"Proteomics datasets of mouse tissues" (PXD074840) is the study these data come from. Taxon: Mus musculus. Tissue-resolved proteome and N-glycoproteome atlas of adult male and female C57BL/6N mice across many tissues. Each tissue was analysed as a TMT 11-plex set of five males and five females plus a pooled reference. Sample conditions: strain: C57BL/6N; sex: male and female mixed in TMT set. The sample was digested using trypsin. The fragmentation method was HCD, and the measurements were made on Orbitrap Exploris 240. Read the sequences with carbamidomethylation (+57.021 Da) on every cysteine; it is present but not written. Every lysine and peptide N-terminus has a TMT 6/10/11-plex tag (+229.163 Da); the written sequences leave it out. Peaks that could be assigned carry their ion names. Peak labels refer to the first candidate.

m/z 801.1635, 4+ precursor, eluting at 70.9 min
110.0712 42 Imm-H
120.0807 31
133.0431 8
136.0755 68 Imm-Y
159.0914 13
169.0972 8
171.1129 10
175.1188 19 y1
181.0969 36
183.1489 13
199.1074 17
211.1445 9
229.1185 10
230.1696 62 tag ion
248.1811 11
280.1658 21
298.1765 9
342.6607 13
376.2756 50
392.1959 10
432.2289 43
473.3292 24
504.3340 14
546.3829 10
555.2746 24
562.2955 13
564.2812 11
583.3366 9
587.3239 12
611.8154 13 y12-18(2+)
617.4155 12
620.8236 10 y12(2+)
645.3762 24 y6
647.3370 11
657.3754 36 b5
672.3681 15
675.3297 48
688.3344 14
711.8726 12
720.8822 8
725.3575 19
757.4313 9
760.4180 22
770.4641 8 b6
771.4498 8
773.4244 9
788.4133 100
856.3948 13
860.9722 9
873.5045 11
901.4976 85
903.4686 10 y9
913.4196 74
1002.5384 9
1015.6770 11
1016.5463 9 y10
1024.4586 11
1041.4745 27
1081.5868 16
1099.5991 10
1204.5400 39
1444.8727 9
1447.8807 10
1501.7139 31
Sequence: ELGGAIDSGAAYVLEQASSHIGNSTQAAVR
Conf.: low, 60%
Measured neutral mass: 3200.625 Da